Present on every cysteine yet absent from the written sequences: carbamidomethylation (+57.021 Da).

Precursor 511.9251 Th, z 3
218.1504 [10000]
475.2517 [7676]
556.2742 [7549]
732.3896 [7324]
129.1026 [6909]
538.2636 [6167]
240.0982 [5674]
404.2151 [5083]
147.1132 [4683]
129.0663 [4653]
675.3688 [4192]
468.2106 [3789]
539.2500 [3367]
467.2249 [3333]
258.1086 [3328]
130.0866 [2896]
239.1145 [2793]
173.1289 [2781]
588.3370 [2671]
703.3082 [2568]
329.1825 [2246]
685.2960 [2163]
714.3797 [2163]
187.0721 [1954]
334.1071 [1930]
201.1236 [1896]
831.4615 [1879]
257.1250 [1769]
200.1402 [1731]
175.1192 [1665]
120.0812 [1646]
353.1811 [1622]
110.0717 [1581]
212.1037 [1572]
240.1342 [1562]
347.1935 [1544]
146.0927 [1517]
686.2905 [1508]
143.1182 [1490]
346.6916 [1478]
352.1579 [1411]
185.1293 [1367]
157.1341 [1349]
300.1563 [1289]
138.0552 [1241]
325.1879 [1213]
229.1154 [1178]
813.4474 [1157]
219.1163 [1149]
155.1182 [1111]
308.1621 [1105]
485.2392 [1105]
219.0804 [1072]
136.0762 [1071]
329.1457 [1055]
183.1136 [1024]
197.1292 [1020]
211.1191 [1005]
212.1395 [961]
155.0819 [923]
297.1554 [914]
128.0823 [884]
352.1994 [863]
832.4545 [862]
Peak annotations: 147.1132 -> y1 | 218.1504 -> y2 | 347.1935 -> y3 | 404.2151 -> y4 | 475.2517 -> y5 | 588.3370 -> y6 | 675.3688 -> y7 | 732.3896 -> y8 | 831.4615 -> y9 | 257.1250 -> b2 | 485.2392 -> b4 | 556.2742 -> b5 | 703.3082 -> b6 | 129.1026 -> y1-H2O | 130.0866 -> y1-NH3 | 200.1402 -> y2-H2O | 201.1236 -> y2-NH3 | 329.1825 -> y3-H2O | 714.3797 -> y8-H2O | 813.4474 -> y9-H2O | 239.1145 -> b2-H2O | 240.0982 -> b2-NH3 | 352.1994 -> b3-H2O | 353.1811 -> b3-NH3 | 467.2249 -> b4-H2O | 468.2106 -> b4-NH3 | 538.2636 -> b5-H2O | 539.2500 -> b5-NH3 | 685.2960 -> b6-H2O | 129.0663 -> int(AG) | 157.1341 -> int(LA-CO) | 185.1293 -> int(LA) | 187.0721 -> int(DA) | 219.0804 -> int(AM[+15.9949]) | 258.1086 -> int(AGE) | 300.1563 -> int(IDA) | 329.1457 -> int(AGEA) | 334.1071 -> int(DAM[+15.9949])
ID: QQIDAM[+15.9949]VGSLAGEAK
Estimated confidence: very strong
Monoisotopic mass: 1532.7505 Da; Mass error: +2.0 ppm; Explained intensity: 79%; Backbone bonds with an ion: 12 of 14; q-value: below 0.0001; Protein: Transcription initiation factor TFIID subunit 5 (TAF5, Q15542); Location: 350-364; Species: Homo sapiens; Observed mass: 1532.753 Da

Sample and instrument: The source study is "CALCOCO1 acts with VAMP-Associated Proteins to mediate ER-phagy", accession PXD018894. Sample source (organism): Homo sapiens. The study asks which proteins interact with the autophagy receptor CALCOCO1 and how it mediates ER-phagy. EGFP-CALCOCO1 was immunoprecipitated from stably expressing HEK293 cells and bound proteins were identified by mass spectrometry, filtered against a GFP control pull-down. Sample details: strain: Flp-In T-REx HEK293; material: cell lysate; genotype: stable expression of EGFP-CALCOCO1; treatment: bait: EGFP-CALCOCO1; extract: GFP immunoprecipitate. The digestion used trypsin. Fragmentation was carried out by HCD, with Q Exactive as the instrument.